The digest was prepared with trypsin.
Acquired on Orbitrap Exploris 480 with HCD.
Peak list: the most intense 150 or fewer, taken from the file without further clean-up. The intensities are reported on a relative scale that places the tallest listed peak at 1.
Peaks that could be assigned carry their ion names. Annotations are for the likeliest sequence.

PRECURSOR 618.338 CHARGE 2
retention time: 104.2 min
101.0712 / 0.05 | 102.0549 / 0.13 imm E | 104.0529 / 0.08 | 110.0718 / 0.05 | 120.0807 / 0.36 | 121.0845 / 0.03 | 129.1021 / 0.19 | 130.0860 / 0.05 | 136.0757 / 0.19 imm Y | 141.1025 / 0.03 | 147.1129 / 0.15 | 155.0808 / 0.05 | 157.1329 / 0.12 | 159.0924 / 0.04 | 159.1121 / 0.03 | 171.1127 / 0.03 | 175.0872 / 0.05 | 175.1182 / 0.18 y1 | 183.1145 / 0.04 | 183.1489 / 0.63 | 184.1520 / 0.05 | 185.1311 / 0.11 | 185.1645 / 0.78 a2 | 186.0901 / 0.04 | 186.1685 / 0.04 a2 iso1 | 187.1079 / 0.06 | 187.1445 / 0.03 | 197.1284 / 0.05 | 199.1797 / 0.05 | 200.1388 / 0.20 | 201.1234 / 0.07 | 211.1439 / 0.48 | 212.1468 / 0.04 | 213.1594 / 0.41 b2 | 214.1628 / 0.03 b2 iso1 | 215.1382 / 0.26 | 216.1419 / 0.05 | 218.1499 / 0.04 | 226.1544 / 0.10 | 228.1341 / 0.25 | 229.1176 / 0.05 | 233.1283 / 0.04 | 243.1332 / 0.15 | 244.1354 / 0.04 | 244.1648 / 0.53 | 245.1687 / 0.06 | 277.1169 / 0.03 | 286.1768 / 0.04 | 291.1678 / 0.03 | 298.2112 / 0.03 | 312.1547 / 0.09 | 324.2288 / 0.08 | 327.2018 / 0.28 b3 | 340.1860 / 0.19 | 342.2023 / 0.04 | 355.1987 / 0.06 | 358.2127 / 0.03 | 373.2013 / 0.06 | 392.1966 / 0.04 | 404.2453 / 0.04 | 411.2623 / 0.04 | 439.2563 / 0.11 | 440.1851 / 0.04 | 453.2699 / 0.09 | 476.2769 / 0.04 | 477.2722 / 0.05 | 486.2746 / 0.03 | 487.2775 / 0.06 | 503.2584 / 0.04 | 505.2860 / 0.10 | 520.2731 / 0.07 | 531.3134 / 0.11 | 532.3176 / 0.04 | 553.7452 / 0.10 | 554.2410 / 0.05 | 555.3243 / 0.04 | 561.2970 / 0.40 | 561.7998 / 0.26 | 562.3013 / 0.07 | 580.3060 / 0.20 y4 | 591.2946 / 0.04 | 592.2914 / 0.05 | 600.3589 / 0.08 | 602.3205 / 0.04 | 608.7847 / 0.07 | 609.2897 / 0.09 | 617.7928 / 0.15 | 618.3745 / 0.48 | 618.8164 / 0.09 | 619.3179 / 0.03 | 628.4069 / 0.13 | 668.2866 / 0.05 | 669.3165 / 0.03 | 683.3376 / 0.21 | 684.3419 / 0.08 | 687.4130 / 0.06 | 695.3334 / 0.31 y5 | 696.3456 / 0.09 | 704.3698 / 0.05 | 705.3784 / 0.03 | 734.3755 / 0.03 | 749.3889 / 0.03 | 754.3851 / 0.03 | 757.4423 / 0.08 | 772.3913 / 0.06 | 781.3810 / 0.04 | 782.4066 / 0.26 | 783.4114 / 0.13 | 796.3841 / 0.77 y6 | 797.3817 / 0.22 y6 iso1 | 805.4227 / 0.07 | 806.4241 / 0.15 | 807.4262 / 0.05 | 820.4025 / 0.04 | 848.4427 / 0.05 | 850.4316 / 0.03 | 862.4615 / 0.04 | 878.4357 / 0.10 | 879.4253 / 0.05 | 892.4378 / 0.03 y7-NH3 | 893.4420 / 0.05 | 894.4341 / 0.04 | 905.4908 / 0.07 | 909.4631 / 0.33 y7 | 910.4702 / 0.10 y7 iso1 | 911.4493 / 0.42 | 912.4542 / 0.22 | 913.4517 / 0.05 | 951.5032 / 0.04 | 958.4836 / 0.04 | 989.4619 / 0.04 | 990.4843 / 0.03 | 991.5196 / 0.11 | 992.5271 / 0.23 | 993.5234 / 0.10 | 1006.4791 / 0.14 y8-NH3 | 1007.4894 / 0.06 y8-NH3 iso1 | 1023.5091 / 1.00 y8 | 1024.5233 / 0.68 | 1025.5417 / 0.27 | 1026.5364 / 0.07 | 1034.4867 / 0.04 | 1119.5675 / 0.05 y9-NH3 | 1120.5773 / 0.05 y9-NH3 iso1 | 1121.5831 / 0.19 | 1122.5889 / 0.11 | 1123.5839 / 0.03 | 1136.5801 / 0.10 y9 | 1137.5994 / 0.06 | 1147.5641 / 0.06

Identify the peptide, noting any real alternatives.
VLNLTDYLER
ID confidence: 98%
Other possibilities: none close
Apparently also in the isolation window: LPLEVYFEPK [z=2] - y1 147.1129, b2 211.1439, y2 244.1648, b3 324.2288, b4 453.2699, y4 520.2731, y5 683.3376, y6 782.4066, y7 911.4493, y9 1121.5831